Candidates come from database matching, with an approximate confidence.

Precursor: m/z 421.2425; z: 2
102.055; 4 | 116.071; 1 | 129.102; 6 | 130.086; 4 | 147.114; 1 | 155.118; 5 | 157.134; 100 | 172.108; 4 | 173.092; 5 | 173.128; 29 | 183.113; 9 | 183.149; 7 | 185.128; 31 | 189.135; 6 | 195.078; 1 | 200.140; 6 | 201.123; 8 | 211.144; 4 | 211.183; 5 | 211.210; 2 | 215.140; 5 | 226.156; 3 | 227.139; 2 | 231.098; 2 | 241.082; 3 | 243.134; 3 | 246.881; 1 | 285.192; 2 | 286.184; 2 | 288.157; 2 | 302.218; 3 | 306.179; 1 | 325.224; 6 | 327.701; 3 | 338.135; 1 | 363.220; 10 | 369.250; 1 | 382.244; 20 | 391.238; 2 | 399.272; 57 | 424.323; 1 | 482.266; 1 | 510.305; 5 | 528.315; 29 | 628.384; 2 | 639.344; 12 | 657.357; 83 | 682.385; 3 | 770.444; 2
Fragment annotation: 189.135 (y1), 302.218 (y2), 399.272 (y3), 528.315 (y4), 657.357 (y5), 770.444 (y6), 185.128 (b2), 172.108 (y1-NH3), 285.192 (y2-NH3), 382.244 (y3-NH3), 510.305 (y4-H2O), 639.344 (y5-H2O), 157.134 (a2), 183.149 (PI-CO internal), 211.144 (PI internal), 215.140 (LE-CO internal), 243.134 (LE internal), 102.055 (imm(E))
Ranking:
1. ALEEPIR[Methyl]	90%
Elemental formula: C37H64N10O12; Calculated mass: 840.4705 Da; Precursor mass error: -0.1 ppm; Explained intensity: 74%; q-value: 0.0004; From protein: Chaperonin GroEL (groEL, P28598); Protein positions: 443-449; Residues the ladder does not order: none

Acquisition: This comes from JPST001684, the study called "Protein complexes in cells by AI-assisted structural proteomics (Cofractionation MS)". Species of origin: Bacillus subtilis subsp. subtilis str. 168. Experimental condition: strain: 168. For digestion, trypsin was used. Data acquired on Q Exactive.